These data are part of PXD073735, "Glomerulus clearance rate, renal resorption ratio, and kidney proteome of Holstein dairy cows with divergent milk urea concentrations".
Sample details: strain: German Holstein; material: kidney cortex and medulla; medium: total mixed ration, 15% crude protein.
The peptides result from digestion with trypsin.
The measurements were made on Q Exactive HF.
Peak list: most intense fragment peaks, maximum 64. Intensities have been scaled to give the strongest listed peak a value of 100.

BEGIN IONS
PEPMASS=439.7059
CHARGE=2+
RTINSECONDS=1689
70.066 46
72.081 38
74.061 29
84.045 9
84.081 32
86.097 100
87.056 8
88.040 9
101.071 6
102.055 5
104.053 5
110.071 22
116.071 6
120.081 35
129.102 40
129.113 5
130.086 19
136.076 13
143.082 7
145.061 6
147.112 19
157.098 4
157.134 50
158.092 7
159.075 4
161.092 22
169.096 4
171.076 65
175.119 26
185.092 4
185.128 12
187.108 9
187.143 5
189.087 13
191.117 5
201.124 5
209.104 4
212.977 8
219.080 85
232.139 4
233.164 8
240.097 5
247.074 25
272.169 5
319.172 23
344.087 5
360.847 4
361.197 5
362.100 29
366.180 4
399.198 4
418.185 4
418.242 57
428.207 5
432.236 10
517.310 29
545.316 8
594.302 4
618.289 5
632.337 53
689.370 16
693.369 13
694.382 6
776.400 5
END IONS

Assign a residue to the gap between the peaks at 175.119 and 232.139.
The peaks are 57.020 apart, matching glycine (G) with residue mass 57.021.

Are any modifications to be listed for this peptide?
Modifications to report: none.

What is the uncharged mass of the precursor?
Taking the proton mass 1.00728 off the m/z and then multiplying by 2 gives 877.397 Da.

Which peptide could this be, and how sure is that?
DMDVVSGR (0.99)

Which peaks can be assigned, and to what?
175.119  y(1)
232.139  y(2)
319.172  y(3)
418.242  y(4)
517.310  y(5)
632.337  y(6)
247.074  b(2)
362.100  b(3)
158.092  y(1)-NH3
344.087  b(3)-H2O
88.040  a(1)
219.080  a(2)
72.081  immonium V
104.053  immonium M
129.113  immonium R

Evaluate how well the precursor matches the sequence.
theoretical_mz=439.7055; error=+1.0 ppm.

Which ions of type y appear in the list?
y1, y2, y3, y4, y5 and y6.